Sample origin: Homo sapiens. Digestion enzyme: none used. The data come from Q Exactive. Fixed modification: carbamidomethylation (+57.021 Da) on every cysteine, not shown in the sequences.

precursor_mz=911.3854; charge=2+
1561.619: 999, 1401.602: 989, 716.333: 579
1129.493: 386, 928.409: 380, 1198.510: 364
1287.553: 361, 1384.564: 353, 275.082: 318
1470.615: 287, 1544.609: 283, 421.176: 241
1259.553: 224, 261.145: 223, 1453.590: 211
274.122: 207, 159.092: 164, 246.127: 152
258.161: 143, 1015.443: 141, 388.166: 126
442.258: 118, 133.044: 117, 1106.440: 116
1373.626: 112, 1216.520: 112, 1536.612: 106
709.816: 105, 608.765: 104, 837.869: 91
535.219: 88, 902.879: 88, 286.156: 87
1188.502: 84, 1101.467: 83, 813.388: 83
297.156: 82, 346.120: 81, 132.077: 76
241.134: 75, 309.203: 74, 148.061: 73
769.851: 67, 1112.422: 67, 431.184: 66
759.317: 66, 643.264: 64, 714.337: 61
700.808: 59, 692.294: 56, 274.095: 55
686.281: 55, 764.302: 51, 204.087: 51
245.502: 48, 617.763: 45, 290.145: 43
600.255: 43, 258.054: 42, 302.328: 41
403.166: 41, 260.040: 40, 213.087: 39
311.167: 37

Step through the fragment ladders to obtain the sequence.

The neutral mass is 1820.756 Da for the 2+ precursor at m/z 911.3854.

y series read C-terminus first; origin at water plus a proton (19.018):
y1 148.061: +129.043 = E
y2 261.145: +113.084 = L/I
y3 421.176: +160.031 = C(+57.02)
y4 535.219: +114.043 = N
y 1106.440: +571.221 = a gap (residues unknown)
y 1536.612: +430.172 = a gap (residues unknown)
From the end of the y ladder to the whole peptide (MH+): 285.15 = maybe E + R, or V + W; order not shown

Start at 1.007 (a proton) and follow the b series from the N-terminus:
b2 286.156: +285.149 = maybe E + R, or V + W; order not shown
b3 442.258: +156.102 = R
b5 716.333: +274.075 = maybe C(+57.02) + N; order not shown
b6 813.388: +97.055 = P
b7 928.409: +115.021 = D
b8 1015.443: +87.034 = S
b9 1129.493: +114.050 = N
b10 1216.520: +87.027 = S
b11 1287.553: +71.033 = A
b12 1401.602: +114.049 = N
b13 1561.619: +160.017 = C(+57.02)
From the final b ion to the full peptide (MH+, water subtracted): 242.13 = maybe E + L/I, or K + N; order not shown

From these steps alone: (285.149 Da)R(274.075 Da)PDSNSANCLE. Each L may be isoleucine.

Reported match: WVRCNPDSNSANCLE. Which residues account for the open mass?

WV accounts for the 285.149 gap (calc. 285.148).
C(+57.02)N accounts for the 274.075 gap (calc. 274.074).
The whole peptide comes to 1820.757 Da, against 1820.756 measured.

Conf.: 0.99
Labelled peaks: Imm-C(cam) at 133.044; y1 at 148.061; Imm-W at 159.092; int PD at 213.087; int CL-CO at 246.127; a2 at 258.161; y2 at 261.145; int CL at 274.122; int CN at 275.082; b2 at 286.156; int ANC at 346.120; int NCL at 388.166; y3-H2O at 403.166; y3 at 421.176; int RCN at 431.184; b3 at 442.258; y4 at 535.219; b10-NH3++ at 600.255; b10++ at 608.765; b12-H2O++ at 692.294; b5 at 716.333; b6 at 813.388; b14++ at 837.869; parent-NH3++ at 902.879; b7 at 928.409; b8 at 1015.443; y10 at 1106.440; b9 at 1129.493; b10-H2O at 1198.510; b10 at 1216.520; b11 at 1287.553; b12-NH3 at 1384.564; b12 at 1401.602; y13 at 1536.612; b13-NH3 at 1544.609; b13 at 1561.619